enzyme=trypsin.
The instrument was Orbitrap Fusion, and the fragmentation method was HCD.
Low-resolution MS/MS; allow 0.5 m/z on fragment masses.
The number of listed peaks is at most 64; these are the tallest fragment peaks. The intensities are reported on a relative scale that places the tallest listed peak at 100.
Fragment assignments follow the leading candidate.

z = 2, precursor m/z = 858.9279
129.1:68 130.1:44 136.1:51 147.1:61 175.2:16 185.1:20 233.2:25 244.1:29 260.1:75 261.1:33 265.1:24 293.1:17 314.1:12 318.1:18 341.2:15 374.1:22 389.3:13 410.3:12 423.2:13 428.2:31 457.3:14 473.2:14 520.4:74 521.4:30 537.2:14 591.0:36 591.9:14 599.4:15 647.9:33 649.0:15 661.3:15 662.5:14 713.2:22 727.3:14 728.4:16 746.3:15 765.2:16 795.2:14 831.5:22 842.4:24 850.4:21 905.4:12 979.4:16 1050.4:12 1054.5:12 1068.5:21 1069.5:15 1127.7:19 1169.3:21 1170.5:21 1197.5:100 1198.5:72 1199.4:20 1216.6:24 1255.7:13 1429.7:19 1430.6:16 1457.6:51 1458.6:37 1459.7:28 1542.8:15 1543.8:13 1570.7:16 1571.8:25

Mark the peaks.
y1 +K (147.1); y2 +L (260.1); y3 +Y (423.2); y4 +P (520.4); y9++ (591.0); b2 +YE (293.1); b4 +ED (537.2); b8 (1068.5); b9 +E (1197.5); b9++ (599.4); b10++ +P (647.9); b11 +Y (1457.6); b12 +L (1570.7); y1-H2O (129.1); b8-H2O (1050.4); a2 (265.1); a12 (1542.8); y4 M+1 (521.4); b8 M+1 (1069.5); b9 M+1 (1198.5); b11 M+1 (1458.6)

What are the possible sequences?
  YEEDVRYLEPYLK | 0.99

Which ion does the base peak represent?
The m/z 1197.5 peak is b9, meaning the first 9 residues (YEEDVRYLE), charge 1+.

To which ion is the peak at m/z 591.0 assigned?
The signal at m/z 591.0 is annotated y9++: the last 9 residues (VRYLEPYLK), charge 2+.

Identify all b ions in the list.
b2, b4, b8, b9, b10, b11 and b12.

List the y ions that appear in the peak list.
y1, y2, y3, y4 and y9.